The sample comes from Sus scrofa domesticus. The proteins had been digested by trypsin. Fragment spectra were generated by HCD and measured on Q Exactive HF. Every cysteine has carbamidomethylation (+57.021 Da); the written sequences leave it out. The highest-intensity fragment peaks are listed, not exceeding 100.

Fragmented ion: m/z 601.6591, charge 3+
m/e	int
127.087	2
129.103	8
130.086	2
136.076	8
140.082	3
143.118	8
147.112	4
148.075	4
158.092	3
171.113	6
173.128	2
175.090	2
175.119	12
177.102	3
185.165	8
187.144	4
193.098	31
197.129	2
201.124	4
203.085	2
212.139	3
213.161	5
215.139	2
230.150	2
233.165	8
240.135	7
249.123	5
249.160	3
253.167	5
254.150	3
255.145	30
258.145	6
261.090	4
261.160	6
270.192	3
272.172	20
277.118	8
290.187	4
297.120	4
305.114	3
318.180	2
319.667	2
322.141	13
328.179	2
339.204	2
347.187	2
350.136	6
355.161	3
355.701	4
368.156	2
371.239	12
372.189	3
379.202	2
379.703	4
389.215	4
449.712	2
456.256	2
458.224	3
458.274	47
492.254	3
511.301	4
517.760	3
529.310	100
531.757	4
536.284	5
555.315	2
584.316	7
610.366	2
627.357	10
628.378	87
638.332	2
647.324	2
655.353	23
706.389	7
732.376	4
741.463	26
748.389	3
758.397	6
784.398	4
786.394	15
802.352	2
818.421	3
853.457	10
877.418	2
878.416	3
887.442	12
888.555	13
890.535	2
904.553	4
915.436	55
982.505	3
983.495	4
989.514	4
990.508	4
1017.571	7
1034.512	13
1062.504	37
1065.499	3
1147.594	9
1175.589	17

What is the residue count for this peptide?
16 residues in total.

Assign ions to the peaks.
175.12 is y1+ +R; 272.17 is y2+ +P; 371.24 is y3+ +V; 458.27 is y4+ +S; 529.31 is y5+ +A; 628.38 is y6+ +V; 741.46 is y7+ +L; 1017.57 is y9+ +EF; 270.19 is b2+ +LR; 456.26 is b4+ +EG; 584.32 is b5+ +Q; 655.35 is b6+ +A; 328.18 is b6++; 786.39 is b7+ +M; 915.44 is b8+ +E; 458.22 is b8++; 1062.50 is b9+ +F; 531.76 is b9++; 1175.59 is b10+ +L; 158.09 is y1-NH3+; 255.15 is y2-NH3+; 511.30 is y5-H2O+; 610.37 is y6-H2O+; 253.17 is b2-NH3+; 127.09 is b2-NH3++; 638.33 is b6-NH3+; 319.67 is b6-NH3++; 449.71 is b8-NH3++; 627.36 is a6+; 758.40 is a7+; 887.44 is a8+; 1034.51 is a9+; 1147.59 is a10+; 143.12 is int. VA-CO; 171.11 is int. VA; 175.09 is int. AM-CO; 185.17 is int. LV-CO; 197.13 is int. VP; 203.09 is int. AM; 213.16 is int. LV; 233.17 is int. FL-CO; 240.14 is int. VAS-H2O; 249.12 is int. EF-CO; 258.15 is int. VAS; 261.09 is int. ME; 261.16 is int. FL; 277.12 is int. EF

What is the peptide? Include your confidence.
{"LREGQAMEFLVASVPR": "99%"}

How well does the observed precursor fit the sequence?
Compared with the calculated m/z (601.6576), the error amounts to +2.5 ppm.